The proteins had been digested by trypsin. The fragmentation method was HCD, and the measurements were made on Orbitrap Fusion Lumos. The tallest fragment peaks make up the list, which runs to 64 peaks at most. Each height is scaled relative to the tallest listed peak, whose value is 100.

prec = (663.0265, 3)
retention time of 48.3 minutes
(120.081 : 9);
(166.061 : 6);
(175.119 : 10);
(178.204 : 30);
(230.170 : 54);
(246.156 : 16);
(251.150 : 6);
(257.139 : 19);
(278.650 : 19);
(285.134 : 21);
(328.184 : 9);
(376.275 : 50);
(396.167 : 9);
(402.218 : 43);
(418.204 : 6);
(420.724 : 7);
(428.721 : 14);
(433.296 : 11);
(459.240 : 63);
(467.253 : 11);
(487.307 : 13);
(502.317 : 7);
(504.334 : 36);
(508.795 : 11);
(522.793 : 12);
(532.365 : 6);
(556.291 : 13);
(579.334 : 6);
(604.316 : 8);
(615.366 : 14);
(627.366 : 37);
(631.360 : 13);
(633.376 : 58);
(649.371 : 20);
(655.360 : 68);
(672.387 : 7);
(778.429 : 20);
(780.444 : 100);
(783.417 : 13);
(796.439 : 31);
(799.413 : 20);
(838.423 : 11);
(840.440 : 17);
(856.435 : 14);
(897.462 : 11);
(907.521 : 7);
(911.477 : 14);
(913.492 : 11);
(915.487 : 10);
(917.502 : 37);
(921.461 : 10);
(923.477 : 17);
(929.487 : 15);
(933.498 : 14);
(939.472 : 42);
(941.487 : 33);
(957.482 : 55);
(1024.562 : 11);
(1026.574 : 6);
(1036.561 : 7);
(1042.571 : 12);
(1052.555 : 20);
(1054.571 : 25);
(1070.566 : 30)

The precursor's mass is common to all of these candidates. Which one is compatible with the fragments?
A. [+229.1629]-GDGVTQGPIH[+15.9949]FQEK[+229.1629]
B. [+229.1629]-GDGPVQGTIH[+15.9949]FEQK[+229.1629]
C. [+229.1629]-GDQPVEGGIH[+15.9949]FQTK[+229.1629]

B - [+229.1629]-GDGPVQGTIH[+15.9949]FEQK[+229.1629].

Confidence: 0.90
Fragment annotation: 376.28 -> y1+ | 504.33 -> y2+ | 633.38 -> y3+ | 780.44 -> y4+ | 933.50 -> y5+ | 467.25 -> y5++ | 402.22 -> b2+ | 459.24 -> b3+ | 556.29 -> b4+ | 655.36 -> b5+ | 783.42 -> b6+ | 840.44 -> b7+ | 941.49 -> b8+ | 1054.57 -> b9+ | 604.32 -> b10++ | 487.31 -> y2-NH3+ | 615.37 -> y3-H2O+ | 915.49 -> y5-H2O+ | 923.48 -> b8-H2O+ | 1036.56 -> b9-H2O+ | 627.37 -> a5+ | 913.49 -> a8+ | 1026.57 -> a9+ | 120.08 -> immonium F | 230.17 -> cleaved tag